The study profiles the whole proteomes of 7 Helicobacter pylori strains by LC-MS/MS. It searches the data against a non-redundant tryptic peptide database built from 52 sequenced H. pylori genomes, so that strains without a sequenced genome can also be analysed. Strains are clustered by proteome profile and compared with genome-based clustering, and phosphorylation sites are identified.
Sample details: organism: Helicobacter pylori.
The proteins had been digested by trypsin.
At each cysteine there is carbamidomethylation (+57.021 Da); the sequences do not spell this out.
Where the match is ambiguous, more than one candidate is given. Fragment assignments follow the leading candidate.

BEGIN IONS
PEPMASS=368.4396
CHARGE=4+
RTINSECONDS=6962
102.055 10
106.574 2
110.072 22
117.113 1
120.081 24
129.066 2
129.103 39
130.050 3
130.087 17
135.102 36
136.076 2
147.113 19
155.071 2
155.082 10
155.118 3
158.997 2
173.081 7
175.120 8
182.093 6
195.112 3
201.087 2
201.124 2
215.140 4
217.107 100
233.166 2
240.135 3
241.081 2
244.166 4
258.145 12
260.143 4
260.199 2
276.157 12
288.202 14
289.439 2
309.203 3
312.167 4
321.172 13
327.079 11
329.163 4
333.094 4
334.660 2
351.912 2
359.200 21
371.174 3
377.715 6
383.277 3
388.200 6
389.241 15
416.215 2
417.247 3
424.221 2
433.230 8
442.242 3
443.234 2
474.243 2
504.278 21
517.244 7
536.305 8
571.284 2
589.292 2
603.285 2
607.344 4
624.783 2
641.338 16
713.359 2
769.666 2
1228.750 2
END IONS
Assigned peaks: Imm-E at 102.055; Imm-H at 110.072; y_1 at 175.120; b_2 at 260.143; y_2 at 288.202; y_5-H2O^2 at 312.167; y_5^2 at 321.172; b_3-NH3 at 371.174; y_6^2 at 377.715; b_3 at 388.200; y_3 at 417.247; y_7-H2O^2 at 433.230; y_7^2 at 442.242; y_4 at 504.278; b_4 at 517.244; y_5 at 641.338
First choice: KMQEAEIHSEIR
Match probability: 99%
Formula: C61H103N19O21S
Theoretical neutral mass: 1469.7297 Da
Error: -0.2 ppm
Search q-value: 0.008
Measured neutral mass: 1469.729 Da
Cleavage: one end was not made by the enzyme
Order taken from the database: K1-M2